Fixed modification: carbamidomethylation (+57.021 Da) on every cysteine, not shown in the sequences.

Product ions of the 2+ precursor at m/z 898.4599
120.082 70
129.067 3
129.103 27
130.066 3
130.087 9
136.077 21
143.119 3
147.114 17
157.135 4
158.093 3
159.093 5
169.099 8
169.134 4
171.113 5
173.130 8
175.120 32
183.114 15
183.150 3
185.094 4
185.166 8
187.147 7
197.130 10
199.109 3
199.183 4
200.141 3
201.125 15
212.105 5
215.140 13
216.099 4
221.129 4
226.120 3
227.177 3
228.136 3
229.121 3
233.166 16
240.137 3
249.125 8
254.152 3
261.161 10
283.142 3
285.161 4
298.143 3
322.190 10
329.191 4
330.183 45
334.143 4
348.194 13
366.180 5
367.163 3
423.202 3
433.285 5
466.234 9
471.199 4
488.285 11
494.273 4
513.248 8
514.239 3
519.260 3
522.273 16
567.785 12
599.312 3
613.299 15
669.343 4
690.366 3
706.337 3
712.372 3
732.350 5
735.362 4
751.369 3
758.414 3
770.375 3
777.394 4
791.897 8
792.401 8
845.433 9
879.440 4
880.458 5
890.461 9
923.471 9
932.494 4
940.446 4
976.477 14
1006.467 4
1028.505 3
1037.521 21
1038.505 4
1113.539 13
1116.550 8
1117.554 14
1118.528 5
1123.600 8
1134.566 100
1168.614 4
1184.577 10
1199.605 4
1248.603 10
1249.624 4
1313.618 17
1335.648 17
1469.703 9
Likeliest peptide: VTFISNPPNNVFTW[Dioxidation]K, very likely
Elemental formula: C84H122N20O24
Matched intensity: 54%
Bond coverage: 10 of 14
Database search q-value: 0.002
Peaks accounted for: 120.08 Imm-F, 129.10 y1-H2O, 130.09 y1-NH3, 147.11 y1, 159.09 Imm-W, 173.13 a2, 183.11 b2-H2O, 201.13 b2, 212.11 internal-NP, 221.13 internal-TF-CO, 233.17 internal-FI-CO, 249.13 internal-TF, 261.16 internal-FI, 330.18 b3-H2O, 348.19 b3, 423.20 internal-NPPN, 466.23 y3, 519.26 y8 2+, 522.27 internal-PPNNV, 567.79 y9 2+, 613.30 y4, 669.34 internal-PPNNVF, 712.37 y5, 1037.52 y8, 1116.55 y9-H2O, 1117.55 y9-NH3, 1134.57 y9, 1248.60 y10, 1335.65 y11

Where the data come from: The sample comes from Arabidopsis thaliana. Recorded for this sample: strain: Col-0; genotype: wild type; material: seedlings (cotyledons); treatment: lincomycin; time: 6 days after sowing; extract: soluble protein fraction. Digestion protease: trypsin. Spectra were acquired on Q Exactive.